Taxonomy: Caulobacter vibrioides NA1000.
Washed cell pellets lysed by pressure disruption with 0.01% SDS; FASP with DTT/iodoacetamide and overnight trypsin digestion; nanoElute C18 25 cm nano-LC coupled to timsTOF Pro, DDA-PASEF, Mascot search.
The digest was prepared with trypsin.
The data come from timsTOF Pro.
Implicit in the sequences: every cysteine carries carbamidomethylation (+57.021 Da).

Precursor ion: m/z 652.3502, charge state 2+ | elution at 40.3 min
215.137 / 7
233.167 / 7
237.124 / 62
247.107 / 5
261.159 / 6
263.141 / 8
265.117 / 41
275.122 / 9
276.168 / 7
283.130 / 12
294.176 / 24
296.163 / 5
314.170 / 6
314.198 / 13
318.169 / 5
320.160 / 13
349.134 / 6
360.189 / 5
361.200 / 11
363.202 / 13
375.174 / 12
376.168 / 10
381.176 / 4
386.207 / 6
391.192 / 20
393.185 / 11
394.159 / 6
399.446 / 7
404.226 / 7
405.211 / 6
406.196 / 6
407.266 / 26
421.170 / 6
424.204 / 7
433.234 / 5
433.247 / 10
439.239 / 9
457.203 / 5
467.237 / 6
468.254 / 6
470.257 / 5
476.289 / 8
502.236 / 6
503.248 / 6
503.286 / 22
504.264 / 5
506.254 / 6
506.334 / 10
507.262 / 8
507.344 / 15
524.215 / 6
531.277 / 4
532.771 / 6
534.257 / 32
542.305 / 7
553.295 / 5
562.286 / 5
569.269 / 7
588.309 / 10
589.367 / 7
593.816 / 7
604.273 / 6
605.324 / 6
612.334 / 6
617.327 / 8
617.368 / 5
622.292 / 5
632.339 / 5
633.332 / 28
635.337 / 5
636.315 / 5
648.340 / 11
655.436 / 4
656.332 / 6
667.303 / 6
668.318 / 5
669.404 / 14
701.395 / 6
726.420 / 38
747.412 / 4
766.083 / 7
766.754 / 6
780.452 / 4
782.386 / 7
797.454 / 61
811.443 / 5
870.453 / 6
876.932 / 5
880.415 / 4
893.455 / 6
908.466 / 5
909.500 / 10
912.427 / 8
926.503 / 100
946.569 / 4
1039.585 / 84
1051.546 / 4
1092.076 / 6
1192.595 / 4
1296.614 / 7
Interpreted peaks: y(2) (294.176); y(3) (407.266); y(4) (506.334); y(5) (669.404); y(6) (726.420); y(7) (797.454); y(8) (926.503); y(9) (1039.585); b(2) (265.117); b(2)-H2O (247.107); b(3)-H2O (360.189); a(2) (237.124); IF-CO internal (233.167); IF internal (261.159); YV internal (263.141); LEA-H2O internal (296.163); LEA internal (314.170); GYV internal (320.160); YLE internal (406.196); EAGY internal (421.170); GYVI internal (433.247)
Peptide candidates:
* TYLEAGYVIFK - 99%
Modifications: none
Elemental formula: C64H94N12O17
Monoisotopic mass: 1302.6860 Da
Error: -0.1 ppm
Bonds covered: 8 of 10
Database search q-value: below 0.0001
Protein: Xaa-pro dipeptidyl-peptidase (CCNA_02237, A0A0H3CBJ5)
Position in protein: 540-550
Organism: Caulobacter vibrioides
Observed mass: 1302.686 Da
Order not fixed by the main ion series: T1-Y2, F10-K11